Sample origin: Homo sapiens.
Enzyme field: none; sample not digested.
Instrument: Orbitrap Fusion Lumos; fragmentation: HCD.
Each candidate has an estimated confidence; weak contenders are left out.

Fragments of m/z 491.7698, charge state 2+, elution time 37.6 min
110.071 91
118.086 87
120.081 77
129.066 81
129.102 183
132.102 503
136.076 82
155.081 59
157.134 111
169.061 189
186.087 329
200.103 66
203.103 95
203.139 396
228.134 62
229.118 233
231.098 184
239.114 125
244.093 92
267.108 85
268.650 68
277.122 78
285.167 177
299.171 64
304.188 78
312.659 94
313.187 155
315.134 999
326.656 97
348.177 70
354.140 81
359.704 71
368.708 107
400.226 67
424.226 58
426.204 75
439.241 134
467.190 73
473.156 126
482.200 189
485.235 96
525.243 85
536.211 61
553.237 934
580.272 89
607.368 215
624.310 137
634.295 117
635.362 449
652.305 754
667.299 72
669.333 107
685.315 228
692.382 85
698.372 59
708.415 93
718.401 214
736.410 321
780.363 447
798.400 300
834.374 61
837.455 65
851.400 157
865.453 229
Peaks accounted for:
118.086 → y(1)
348.177 → y(3)
698.372 → y(7)
285.167 → b(2)
439.241 → b(4)
268.650 → b(5)++
635.362 → b(6)
736.410 → b(7)
368.708 → b(7)++
865.453 → b(8)
229.118 → y(2)-H2O
718.401 → b(7)-H2O
359.704 → b(7)-H2O++
424.226 → b(8)-H2O++
607.368 → a(6)
708.415 → a(7)
837.455 → a(8)
ID: RQPGPVTEV
Confidence in the match: 0.99
Modified residues: none
Molecular formula: C42H71N13O14
Calculated mass: 981.5243 Da
Share of listed intensity explained: 23%
Bond coverage: 6 of 8
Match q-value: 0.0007
Measured neutral mass: 981.525 Da
Order not shown by the fragments: R1-Q2, P3-G4
Likely interfering peptide: THDQAVQAL (2+), giving y(1) 132.102, y(2) 203.139, b(2) 239.114, b(3) 354.140, b(4) 482.200, b(5) 553.237, b(6) 652.305, b(7) 780.363, b(8) 851.400